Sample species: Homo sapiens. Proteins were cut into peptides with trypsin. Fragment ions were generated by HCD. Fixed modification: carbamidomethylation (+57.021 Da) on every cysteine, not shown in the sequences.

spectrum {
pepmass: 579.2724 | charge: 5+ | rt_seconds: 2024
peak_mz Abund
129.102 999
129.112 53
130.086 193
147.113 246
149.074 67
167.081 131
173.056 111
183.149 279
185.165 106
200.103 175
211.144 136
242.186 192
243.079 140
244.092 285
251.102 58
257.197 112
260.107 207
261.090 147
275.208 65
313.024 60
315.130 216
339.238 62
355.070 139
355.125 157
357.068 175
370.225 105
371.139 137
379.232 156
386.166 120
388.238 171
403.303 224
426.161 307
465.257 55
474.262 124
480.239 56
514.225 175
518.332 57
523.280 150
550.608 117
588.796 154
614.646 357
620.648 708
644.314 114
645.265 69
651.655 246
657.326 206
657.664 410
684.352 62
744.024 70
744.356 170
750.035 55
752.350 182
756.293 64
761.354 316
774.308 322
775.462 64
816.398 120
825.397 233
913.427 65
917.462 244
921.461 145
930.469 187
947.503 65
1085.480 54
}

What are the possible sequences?
1. AQDGAAMEMQPLKSEEGGDGDEKDKKK | secure

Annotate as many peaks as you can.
{"129.102": "y1-H2O", "130.086": "y1-NH3", "147.113": "y1", "173.056": "internal DG", "183.149": "internal PL-CO", "200.103": "b2", "211.144": "internal PL", "242.186": "internal LK", "243.079": "internal ME-H2O", "244.092": "internal QD", "257.197": "y2-H2O", "260.107": "internal MQ", "261.090": "internal ME", "275.208": "y2", "315.130": "b3", "339.238": "internal PLK", "355.125": "b4-NH3", "379.232": "y6-H2O 2+", "388.238": "y6 2+", "403.303": "y3", "426.161": "b5-NH3", "465.257": "y8-H2O 2+", "474.262": "y8 2+", "514.225": "b6", "518.332": "y4", "550.608": "y15 3+", "588.796": "y11 2+", "620.648": "y17 3+", "644.314": "y12-H2O 2+", "645.265": "b7", "684.352": "internal PLKSEE", "750.035": "y20 3+", "752.350": "y14-H2O 2+", "756.293": "b8-H2O", "761.354": "y14 2+", "774.308": "b8", "775.462": "y6", "816.398": "y15-H2O 2+", "825.397": "y15 2+", "921.461": "y17-H2O 2+", "930.469": "y17 2+", "947.503": "y8"}